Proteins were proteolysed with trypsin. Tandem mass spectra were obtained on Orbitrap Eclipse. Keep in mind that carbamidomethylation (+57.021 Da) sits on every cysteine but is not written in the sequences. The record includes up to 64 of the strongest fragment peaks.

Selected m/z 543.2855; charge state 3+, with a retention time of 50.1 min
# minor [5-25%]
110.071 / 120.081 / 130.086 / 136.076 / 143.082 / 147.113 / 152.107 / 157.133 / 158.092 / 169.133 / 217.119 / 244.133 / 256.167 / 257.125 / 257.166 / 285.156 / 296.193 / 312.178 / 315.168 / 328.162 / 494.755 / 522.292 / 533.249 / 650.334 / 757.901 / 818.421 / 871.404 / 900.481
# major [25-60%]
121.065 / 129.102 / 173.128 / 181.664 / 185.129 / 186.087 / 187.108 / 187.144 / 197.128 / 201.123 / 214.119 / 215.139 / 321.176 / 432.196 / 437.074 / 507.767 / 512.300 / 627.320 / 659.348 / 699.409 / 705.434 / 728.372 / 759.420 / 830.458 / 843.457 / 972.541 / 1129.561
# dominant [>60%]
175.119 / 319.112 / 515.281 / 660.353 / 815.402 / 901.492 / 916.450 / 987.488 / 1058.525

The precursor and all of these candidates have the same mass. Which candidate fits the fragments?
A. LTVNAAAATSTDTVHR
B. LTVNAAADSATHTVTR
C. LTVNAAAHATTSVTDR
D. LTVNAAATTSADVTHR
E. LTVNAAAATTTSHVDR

It is A, LTVNAAAATSTDTVHR. Tally of matched b and y ions: 12 for A, 6 for B, 5 for C, 9 for D and 7 for E.

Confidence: very high
Identified fragments:
110.071	immonium H
158.092	y(1)-NH3
175.119	y(1)
187.144	a(2)
197.128	b(2)-H2O
214.119	int. AAA
215.139	b(2)
257.125	int. NAA
285.156	int. VNA
312.178	y(2)
315.168	int. TVN
328.162	int. NAAA
512.300	y(4)
627.320	y(5)
728.372	y(6)
815.402	y(7)
900.481	b(10)
916.450	y(8)
987.488	y(9)
1058.525	y(10)
1129.561	y(11)